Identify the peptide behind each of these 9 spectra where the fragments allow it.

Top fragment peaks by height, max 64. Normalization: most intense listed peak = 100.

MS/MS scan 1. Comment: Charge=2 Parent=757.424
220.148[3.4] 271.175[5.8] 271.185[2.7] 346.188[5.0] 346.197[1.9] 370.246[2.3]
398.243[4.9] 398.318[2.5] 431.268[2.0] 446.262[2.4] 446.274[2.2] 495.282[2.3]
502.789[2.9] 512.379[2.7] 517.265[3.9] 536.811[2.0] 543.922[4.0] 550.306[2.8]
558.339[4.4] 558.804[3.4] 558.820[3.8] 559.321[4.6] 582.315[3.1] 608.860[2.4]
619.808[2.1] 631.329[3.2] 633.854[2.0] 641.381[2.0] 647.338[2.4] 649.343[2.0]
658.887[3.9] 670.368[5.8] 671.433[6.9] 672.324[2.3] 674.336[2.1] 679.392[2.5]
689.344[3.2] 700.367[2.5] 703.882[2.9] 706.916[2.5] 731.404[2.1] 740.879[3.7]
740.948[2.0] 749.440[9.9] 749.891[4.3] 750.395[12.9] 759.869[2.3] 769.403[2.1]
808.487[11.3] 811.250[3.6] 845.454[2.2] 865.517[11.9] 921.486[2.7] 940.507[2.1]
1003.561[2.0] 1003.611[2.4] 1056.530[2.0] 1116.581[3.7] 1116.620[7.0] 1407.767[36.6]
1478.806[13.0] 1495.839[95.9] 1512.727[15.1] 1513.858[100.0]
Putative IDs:
  [Carbamidomethyl]-QLVNHGHILVNGR [70%]
  anything else [30%]
Precursor neutral mass: 1512.833 Da
Assigned peaks:
a2: 271.175
y3: 346.188
a3: 370.246
b3: 398.243
y10-NH3++: 550.306
y5: 558.339
y10++: 558.804
b5-H2O: 631.329
b5: 649.343
b12++: 670.368
y6: 671.433
b6-NH3: 689.344
y7: 808.487
y8: 865.517
y10: 1116.620

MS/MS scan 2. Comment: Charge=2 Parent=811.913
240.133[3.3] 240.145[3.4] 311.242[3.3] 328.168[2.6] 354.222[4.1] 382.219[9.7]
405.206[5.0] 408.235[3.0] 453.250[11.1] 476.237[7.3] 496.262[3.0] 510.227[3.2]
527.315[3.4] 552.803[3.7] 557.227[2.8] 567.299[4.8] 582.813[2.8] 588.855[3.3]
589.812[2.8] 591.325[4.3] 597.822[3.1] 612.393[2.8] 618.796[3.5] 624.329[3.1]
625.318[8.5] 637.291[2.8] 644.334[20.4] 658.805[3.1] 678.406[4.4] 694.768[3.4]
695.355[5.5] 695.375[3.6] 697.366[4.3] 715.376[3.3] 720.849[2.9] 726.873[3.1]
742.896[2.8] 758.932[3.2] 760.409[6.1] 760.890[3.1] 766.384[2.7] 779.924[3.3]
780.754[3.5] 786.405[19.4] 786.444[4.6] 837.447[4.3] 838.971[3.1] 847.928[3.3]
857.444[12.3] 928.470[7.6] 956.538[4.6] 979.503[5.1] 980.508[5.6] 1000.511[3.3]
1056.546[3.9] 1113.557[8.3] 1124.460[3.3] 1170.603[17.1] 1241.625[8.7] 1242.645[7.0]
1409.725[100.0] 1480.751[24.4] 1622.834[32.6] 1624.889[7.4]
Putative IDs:
  AAAPAAGGGAAAAAPAAEEK [99%]
Modified residues: none; Intensity explained: 67%; Precursor neutral mass: 1621.811 Da; Order not shown by the fragments: P4-A5, G9-A10, P15-A16, E18-K20
Assigned peaks:
b5: 382.219
y3: 405.206
b6: 453.250
y4: 476.237
b8: 567.299
y6: 644.334
b10: 695.355
y7-H2O: 697.366
y7: 715.376
b11: 766.384
y8: 786.405
y9: 857.444
y10: 928.470
b14: 979.503
b14 isotope: 980.508
y12: 1056.546
y13: 1113.557
y14: 1170.603
y15: 1241.625
y17: 1409.725
y18: 1480.751
precursor: 1622.834

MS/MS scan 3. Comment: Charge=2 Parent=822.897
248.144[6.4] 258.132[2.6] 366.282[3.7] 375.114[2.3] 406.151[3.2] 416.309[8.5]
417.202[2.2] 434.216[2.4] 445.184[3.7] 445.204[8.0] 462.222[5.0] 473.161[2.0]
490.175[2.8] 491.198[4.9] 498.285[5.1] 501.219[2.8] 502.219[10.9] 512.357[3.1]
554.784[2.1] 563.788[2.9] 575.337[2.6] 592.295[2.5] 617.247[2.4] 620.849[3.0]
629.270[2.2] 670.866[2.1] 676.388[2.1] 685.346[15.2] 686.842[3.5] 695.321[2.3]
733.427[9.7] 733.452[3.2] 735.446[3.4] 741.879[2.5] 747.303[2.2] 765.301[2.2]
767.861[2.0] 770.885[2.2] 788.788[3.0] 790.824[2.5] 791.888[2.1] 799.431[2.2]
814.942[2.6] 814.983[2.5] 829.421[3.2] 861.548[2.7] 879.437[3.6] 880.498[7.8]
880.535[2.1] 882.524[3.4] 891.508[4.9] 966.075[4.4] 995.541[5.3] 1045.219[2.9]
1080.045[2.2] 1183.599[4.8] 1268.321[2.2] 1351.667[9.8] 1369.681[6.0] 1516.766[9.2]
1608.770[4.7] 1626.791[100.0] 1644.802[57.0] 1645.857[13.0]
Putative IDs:
  QFWGMDFTTDKLR [90%]
Modified residues: none; Intensity explained: 43%; Precursor neutral mass: 1643.779 Da; Order not shown by the fragments: T8-D10, K11-R13
Assigned peaks:
a2: 248.144
y3: 416.309
a3: 434.216
b3-NH3: 445.184
b3: 462.222
b4-H2O: 501.219
b4-NH3: 502.219
y9-H2O++: 554.784
y9++: 563.788
y10++: 592.295
y11++: 685.346
y6: 733.427
b6-H2O: 747.303
b6: 765.301
y7: 880.498
y8: 995.541
y10: 1183.599
y11-H2O: 1351.667
y11: 1369.681
y12: 1516.766
precursor: 1644.802

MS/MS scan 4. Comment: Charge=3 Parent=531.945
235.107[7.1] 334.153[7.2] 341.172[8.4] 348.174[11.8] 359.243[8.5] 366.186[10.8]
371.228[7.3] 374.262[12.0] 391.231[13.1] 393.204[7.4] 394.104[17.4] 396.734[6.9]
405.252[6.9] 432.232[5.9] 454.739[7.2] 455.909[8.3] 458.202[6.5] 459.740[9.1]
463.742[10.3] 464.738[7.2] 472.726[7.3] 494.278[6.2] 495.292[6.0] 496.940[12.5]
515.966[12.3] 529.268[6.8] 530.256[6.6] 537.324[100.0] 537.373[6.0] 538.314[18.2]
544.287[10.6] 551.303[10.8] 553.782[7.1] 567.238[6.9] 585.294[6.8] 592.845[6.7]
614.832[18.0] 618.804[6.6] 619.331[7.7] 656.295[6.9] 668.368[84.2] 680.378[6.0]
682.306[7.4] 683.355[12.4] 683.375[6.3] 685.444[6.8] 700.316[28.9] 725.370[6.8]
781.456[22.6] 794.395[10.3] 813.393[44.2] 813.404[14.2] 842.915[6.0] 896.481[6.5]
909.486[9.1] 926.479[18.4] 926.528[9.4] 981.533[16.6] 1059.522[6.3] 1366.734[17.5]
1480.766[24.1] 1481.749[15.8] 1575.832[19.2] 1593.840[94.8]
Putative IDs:
  IDHK[Carbamidomethyl]FDLMYAKR [70%]
  anything else [30%]
Precursor neutral mass: 1592.813 Da
Assigned peaks:
b5-NH3++: 341.172
b3-H2O: 348.174
b3: 366.186
y3: 374.262
y6++: 391.231
b7-H2O++: 454.739
b7++: 463.742
b8++: 529.268
y4: 537.324
b4: 551.303
y9++: 614.832
y5: 668.368
y10++: 683.355
y6: 781.456
b6: 813.393
y7: 896.481
b7: 926.479
y11: 1480.766
precursor: 1593.840

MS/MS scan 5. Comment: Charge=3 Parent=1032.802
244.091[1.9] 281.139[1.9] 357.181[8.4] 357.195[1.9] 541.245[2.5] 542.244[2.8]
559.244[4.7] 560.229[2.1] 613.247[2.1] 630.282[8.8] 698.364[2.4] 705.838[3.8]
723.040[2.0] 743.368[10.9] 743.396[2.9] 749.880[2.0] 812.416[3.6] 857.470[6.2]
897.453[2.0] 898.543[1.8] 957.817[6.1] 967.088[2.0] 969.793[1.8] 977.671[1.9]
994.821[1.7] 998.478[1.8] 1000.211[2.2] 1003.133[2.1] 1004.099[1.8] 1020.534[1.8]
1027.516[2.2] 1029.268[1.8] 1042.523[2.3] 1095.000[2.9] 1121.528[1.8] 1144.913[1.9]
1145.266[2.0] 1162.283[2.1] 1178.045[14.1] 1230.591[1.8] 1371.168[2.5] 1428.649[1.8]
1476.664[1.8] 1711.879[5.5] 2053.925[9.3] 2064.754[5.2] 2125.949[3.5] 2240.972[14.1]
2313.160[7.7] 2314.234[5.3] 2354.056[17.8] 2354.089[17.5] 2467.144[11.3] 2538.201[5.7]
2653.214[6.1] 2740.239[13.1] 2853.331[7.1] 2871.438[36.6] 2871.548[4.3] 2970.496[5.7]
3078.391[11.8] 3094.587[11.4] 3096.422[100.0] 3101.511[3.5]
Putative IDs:
  DQISDAILDAC[Carbamidomethyl]LEQDPESKVAC[Carbamidomethyl]ETC[Carbamidomethyl]TK [90%]
Modified residues: carbamidomethylation on C11, carbamidomethylation on C22 and carbamidomethylation on C25; Intensity explained: 49%; Precursor neutral mass: 3095.384 Da; Order not shown by the fragments: D1-Q2, C11-K27
Assigned peaks:
b3: 357.181
b5: 559.244
b6-NH3: 613.247
b6: 630.282
b7: 743.368
b10: 1042.523
y18: 2125.949
y19: 2240.972
y20: 2354.056
y21: 2467.144
y22: 2538.201
y23: 2653.214
y24: 2740.239
y25: 2853.331
precursor: 3096.422

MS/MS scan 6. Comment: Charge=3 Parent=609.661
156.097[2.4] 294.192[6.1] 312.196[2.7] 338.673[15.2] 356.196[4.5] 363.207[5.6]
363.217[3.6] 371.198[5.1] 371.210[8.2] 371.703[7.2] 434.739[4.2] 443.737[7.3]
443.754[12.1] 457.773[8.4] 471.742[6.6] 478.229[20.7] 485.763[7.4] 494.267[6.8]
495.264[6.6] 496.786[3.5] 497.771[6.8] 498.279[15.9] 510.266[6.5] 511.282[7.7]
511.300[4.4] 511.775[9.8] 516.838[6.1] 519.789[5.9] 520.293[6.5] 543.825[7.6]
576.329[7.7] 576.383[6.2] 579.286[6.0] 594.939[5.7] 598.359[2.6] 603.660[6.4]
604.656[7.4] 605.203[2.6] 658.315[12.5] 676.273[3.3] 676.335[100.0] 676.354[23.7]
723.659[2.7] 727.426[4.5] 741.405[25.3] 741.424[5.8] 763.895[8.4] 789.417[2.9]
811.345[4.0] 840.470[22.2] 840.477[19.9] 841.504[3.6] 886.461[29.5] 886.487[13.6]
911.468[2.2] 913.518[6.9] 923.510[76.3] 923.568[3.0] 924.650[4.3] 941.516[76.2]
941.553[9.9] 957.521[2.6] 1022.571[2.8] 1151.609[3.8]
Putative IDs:
  [Carbamidomethyl]-IGRIEDVTPIPTDSTR [10%]
  IGRIED[Carbamidomethyl]VTPIPTDSTR [10%]
  IGRIE[Carbamidomethyl]DVTPIPTDSTR [10%]
  anything else [70%]
Precursor neutral mass: 1825.961 Da
Assigned peaks, taking the likeliest candidate:
int. TPI: 312.196
y6++: 338.673
y3: 363.207
b6++: 371.198
y8-H2O++: 434.739
y8++: 443.737
y4: 478.229
y9++: 494.267
b9-NH3++: 511.282
b9++: 519.789
b9++ isotope: 520.293
b10++: 576.329
y5: 579.286
precursor-H2O+++: 603.660
y6-H2O: 658.315
y6: 676.335
b6: 741.405
y7: 789.417
b7: 840.470
y8: 886.461
a8: 913.518
b8-H2O: 923.510
b8: 941.516

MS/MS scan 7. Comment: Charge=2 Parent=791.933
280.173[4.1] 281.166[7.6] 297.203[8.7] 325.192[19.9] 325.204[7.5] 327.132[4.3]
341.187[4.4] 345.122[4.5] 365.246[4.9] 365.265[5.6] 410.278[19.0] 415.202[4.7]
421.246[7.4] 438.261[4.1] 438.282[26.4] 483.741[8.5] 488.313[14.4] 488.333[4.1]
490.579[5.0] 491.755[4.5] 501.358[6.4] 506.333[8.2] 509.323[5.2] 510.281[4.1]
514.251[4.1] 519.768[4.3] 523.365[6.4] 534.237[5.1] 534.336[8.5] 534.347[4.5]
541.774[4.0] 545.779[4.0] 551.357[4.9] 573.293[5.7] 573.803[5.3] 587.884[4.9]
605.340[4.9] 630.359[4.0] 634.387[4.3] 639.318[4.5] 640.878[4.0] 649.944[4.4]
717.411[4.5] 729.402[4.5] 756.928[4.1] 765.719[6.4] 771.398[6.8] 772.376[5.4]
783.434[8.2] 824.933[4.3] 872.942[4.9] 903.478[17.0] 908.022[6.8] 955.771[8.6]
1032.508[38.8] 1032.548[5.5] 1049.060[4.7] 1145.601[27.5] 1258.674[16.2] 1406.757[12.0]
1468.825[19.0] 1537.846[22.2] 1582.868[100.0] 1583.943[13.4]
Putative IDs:
  [Carbamidomethyl]-GPILLEDYHLVEK [35%]
  anything else [65%]
Precursor neutral mass: 1581.851 Da
Assigned peaks:
b3: 325.192
a4: 410.278
b4: 438.282
y4: 488.313
a5: 523.365
b5: 551.357
y9++: 573.293
y6-NH3: 771.398
precursor-NH3++: 783.434
y7: 903.478
y8: 1032.508
y9: 1145.601
y10: 1258.674
y12: 1468.825
precursor: 1582.868

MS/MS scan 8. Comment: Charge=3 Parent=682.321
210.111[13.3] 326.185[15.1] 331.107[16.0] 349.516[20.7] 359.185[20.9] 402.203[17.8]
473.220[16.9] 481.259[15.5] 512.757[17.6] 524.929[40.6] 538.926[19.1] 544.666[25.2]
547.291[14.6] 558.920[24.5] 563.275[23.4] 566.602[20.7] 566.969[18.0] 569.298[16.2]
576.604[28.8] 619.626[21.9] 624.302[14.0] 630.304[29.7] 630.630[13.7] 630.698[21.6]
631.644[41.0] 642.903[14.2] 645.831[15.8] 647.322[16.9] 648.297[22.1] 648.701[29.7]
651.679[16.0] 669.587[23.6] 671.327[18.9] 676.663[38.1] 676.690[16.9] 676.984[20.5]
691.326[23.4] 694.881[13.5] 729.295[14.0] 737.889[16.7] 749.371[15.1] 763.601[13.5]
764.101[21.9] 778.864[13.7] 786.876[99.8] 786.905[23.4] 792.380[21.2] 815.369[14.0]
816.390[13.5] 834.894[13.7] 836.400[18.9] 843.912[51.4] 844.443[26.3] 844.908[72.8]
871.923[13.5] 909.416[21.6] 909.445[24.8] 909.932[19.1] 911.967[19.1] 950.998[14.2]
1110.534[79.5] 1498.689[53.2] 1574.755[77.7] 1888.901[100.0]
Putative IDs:
  GVAMNPVEHPHGGGNHQHIG [90%]
Modified residues: none; Intensity explained: 27%; Precursor neutral mass: 2043.941 Da; Order not shown by the fragments: G1-V2, P6-E8, P10-Q17, H18-G20
Assigned peaks:
y3: 326.185
b5: 473.220
y12++: 624.302
precursor-NH3+++: 676.663
y15++: 786.876
y16-H2O++: 834.894
y16++: 843.912
y17++: 909.416
y11: 1110.534
y18: 1888.901

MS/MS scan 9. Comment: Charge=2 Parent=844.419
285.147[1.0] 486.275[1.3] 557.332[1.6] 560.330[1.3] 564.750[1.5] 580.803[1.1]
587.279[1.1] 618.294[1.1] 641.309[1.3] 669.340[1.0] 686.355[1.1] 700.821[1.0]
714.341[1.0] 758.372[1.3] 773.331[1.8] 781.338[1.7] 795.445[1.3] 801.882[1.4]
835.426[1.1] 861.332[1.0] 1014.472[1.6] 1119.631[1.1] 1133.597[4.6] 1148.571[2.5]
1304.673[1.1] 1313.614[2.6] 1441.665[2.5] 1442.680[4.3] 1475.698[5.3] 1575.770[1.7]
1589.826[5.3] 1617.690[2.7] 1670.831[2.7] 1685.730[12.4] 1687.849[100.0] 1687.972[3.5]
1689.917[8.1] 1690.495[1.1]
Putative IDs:
  IVGEEH[Carbamidomethyl]YETAQQVK [15%]
  IVGE[Carbamidomethyl]EHYETAQQVK [5%]
  IVGEE[Carbamidomethyl]HYETAQQVK [5%]
  IVGEEHYE[Carbamidomethyl]TAQQVK [5%]
  anything else [70%]
Precursor neutral mass: 1686.823 Da
Assigned peaks, taking the likeliest candidate:
y11-H2O++: 700.821
precursor-H2O++: 835.426
b8: 1014.472
b12: 1442.680
y12: 1475.698

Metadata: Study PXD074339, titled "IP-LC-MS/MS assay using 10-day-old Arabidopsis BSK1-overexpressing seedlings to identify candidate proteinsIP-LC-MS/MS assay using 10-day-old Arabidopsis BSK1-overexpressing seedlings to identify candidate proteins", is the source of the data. The sample is from Arabidopsis thaliana. The study seeks proteins that interact with the kinase BSK1 in Arabidopsis. Protease used: trypsin. Note that the data were acquired on timsTOF Pro with CID fragmentation.